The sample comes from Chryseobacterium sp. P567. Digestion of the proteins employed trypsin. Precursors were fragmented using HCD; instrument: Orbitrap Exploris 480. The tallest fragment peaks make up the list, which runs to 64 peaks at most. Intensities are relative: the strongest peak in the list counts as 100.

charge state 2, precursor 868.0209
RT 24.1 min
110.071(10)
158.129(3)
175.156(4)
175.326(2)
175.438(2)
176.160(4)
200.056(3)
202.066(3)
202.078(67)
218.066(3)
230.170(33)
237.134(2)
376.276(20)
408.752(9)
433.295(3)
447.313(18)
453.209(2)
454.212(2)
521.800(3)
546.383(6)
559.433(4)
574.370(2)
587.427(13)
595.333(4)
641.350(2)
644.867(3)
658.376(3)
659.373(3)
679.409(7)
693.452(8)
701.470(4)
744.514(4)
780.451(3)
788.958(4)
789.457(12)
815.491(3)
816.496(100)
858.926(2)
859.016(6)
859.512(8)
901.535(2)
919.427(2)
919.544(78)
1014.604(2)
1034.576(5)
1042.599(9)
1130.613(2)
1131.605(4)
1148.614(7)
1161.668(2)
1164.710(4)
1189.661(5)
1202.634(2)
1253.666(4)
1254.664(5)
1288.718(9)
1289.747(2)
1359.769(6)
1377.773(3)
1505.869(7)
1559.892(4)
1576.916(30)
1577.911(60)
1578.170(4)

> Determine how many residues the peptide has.
Residue count: 9.

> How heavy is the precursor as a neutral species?
The m/z less the proton mass (1.00728), all multiplied by 2, is 1734.027 Da.

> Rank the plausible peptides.
[TMT6plex]-K[TMT6plex]NDPEFVAK[TMT6plex] - 99%

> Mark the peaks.
376.276 -> y1 +K[TMT6plex] | 447.313 -> y2 +A | 546.383 -> y3 +V | 693.452 -> y4 +F | 919.544 -> y6 +PE | 1034.576 -> y7 +D | 1148.614 -> y8 +N | 587.427 -> b1 +[TMT6plex]-K[TMT6plex] | 701.470 -> b2 +N | 816.496 -> b3 +D | 1042.599 -> b5 +PE | 521.800 -> b5²⁺ | 1189.661 -> b6 +F | 595.333 -> b6²⁺ | 1288.718 -> b7 +V | 644.867 -> b7²⁺ | 1359.769 -> b8 +A | 901.535 -> y6-H2O | 1130.613 -> y8-H2O | 559.433 -> a1 | 1014.604 -> a5 | 1161.668 -> a6 | 859.016 -> precursor-H2O²⁺ | 859.512 -> precursor-NH3²⁺ | 230.170 -> whole tag

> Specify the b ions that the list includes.
b1, b2, b3, b5, b6, b7 and b8.

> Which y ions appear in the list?
y1, y2, y3, y4, y6, y7 and y8.